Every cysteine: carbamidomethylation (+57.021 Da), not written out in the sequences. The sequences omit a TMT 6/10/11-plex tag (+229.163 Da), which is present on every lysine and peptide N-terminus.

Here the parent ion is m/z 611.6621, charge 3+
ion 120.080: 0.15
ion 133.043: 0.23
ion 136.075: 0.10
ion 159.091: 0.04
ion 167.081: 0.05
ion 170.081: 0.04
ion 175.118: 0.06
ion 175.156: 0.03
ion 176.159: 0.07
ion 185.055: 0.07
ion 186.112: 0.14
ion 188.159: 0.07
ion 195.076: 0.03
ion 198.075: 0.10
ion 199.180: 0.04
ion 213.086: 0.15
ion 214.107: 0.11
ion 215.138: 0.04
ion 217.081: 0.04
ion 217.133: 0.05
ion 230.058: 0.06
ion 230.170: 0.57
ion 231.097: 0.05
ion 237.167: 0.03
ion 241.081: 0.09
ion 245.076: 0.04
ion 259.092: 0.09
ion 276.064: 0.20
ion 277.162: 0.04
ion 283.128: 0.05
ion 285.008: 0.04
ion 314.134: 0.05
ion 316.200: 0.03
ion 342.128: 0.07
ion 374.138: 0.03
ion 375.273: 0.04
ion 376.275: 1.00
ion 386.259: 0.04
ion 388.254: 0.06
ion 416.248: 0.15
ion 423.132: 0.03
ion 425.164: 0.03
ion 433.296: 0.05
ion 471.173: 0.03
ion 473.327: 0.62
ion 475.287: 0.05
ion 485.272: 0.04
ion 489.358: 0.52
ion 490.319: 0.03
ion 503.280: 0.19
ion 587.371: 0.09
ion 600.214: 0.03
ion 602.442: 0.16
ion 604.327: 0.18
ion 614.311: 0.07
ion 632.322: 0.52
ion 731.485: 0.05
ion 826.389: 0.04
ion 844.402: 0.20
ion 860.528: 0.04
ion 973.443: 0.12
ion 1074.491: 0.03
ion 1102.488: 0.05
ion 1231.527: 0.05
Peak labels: 159.091 is W immonium | 213.086 is int(PN(deam)) | 217.081 is int(SE) | 230.170 is cleaved tag | 231.097 is int(EE-CO) | 241.081 is int(EE-H2O) | 245.076 is int(N(deam)E) | 259.092 is int(EE) | 314.134 is int(SEP) | 342.128 is int(EPN(deam)) | 376.275 is y1+ | 388.254 is a1+ | 416.248 is b1+ | 471.173 is int(EPN(deam)E) | 475.287 is a2+ | 485.272 is b2-H2O+ | 489.358 is y2+ | 503.280 is b2+ | 600.214 is int(PN(deam)EEE) | 602.442 is y3+ | 604.327 is a3+ | 614.311 is b3-H2O+ | 632.322 is b3+ | 731.485 is y4+ | 826.389 is b5-H2O+ | 844.402 is b5+ | 860.528 is y5+ | 973.443 is b6+ | 1074.491 is a7+ | 1102.488 is b7+ | 1231.527 is b8+
What it could be: {"WSEPN(deam)EEELIK": "98%"}
Elemental formula: C77[13C]8H131N15[15N]2O27
Monoisotopic mass: 1831.9609 Da
Precursor mass error: +1.9 ppm
Matched intensity: 63%
Bond coverage: 9 of 10
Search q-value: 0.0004
Source protein: Flap endonuclease 1 (FEN1, P39748)
Position in protein: 298-308
Species: Homo sapiens

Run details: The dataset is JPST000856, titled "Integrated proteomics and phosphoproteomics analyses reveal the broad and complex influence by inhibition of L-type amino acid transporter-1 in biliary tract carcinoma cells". The sample comes from Homo sapiens. The sample: strain: KKU-213; material: biliary tract cancer cells; extract: whole proteome. Peptides were generated by digestion with trypsin. Mass spectrometer used: Q Exactive.